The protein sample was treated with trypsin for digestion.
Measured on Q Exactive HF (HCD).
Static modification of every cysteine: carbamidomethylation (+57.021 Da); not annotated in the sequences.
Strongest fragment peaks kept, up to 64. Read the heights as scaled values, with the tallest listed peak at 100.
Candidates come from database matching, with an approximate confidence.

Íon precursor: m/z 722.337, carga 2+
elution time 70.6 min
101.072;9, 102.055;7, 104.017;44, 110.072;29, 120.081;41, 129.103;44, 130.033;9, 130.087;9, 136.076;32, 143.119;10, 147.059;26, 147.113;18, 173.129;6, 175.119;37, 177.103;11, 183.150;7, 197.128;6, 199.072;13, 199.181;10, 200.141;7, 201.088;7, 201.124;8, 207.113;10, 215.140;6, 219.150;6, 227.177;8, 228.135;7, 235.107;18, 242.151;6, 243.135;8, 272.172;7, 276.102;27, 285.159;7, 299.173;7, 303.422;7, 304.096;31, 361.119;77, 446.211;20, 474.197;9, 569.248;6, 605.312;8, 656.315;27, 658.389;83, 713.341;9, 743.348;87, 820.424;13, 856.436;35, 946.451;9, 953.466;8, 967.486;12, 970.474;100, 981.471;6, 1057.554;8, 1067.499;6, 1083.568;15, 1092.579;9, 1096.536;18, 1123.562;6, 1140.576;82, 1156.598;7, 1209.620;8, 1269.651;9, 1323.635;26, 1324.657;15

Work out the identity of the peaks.
imm(F) 120.08 | imm(Y) 136.08 | internal IS-CO 173.13 | y1 175.12 | internal IN-CO 200.14 | internal E(me)G 201.09 | internal IS 201.12 | internal IN 228.14 | a2 276.10 | b2 304.10 | b3 361.12 | b4 474.20 | y5 656.32 | precursor-H2O^2 713.34 | y6 743.35 | y7 856.44 | y8 970.47 | y9 1083.57 | y10-NH3 1123.56 | y10 1140.58

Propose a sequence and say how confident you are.
CE(me)GINISGNFYR (confidence 90%)

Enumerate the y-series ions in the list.
y1, y5, y6, y7, y8, y9 and y10.